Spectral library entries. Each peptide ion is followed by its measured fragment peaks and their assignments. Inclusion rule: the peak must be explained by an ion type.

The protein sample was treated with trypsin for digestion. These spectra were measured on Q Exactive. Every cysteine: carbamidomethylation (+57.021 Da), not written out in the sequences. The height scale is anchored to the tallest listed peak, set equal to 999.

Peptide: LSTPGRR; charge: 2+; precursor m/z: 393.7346
112.087 122 imm. R-NH3
173.129 174 a2
175.120 531 y1
183.113 159 b2-H2O
201.123 135 b2
285.164 51 y5-NH3++
293.675 97 y5++
311.184 72 int(PGR)
337.191 108 y6++
468.271 500 y4-NH3
485.296 999 y4
569.314 49 y5-NH3
612.338 72 b6
656.350 178 y6-NH3
673.380 73 y6
786.460 774 p
Confidence: good, 95%

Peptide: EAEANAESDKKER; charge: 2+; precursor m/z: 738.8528
102.056 865 a1
173.093 488 a2
175.119 374 y1
183.077 608 b2-H2O
201.088 588 b2
312.118 340 b3-H2O
560.353 999 y4
730.342 346 p-NH3++
891.443 390 y7
962.484 446 y8
1076.540 456 y9
Confidence: firm, 99%

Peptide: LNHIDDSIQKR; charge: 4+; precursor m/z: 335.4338
101.070 110 imm. Q
110.072 965 imm. H
112.087 69 imm. R-NH3
158.093 94 y1-NH3
175.119 843 y1
223.155 111 int(HI-CO)
224.114 85 int(NH-CO)
251.150 67 int(HI)
252.109 744 int(NH)
286.188 68 y2-NH3
303.214 380 y2
348.166 120 b3-NH3
365.193 268 b3
413.262 94 y3-H2O
414.246 518 y3-NH3
431.273 999 y3
480.220 89 int(NHID)
544.357 243 y4
556.299 80 y9++
631.389 315 y5
746.409 178 y6
861.435 155 y7
Confidence: firm, 99%

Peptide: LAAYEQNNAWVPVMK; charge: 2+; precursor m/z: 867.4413
101.072 19 imm. Q
104.053 36 imm. M
129.102 117 y1-H2O
130.087 47 y1-NH3
136.076 363 imm. Y
147.113 141 y1
157.134 154 a2
159.092 73 imm. W
169.134 133 int(VP-CO)
185.129 468 b2
197.129 267 int(VP)
207.113 142 int(AY-CO)
229.094 39 int(NN)
235.108 72 int(AY)
256.166 217 b3
260.143 50 y2-H2O
265.119 34 int(YE-CO)
278.154 439 y2
293.114 81 int(YE)
300.132 63 int(NNA)
306.146 19 int(AAY)
328.169 84 int(PVM)
357.152 20 int(QNN)
364.152 31 int(AYE)
372.164 22 int(NAW)
377.221 52 y3
421.173 19 int(YEQ)
474.275 999 y4
486.208 41 int(NNAW)
573.343 128 y5
759.425 49 y6
1058.544 36 y9
Confidence: firm, 99%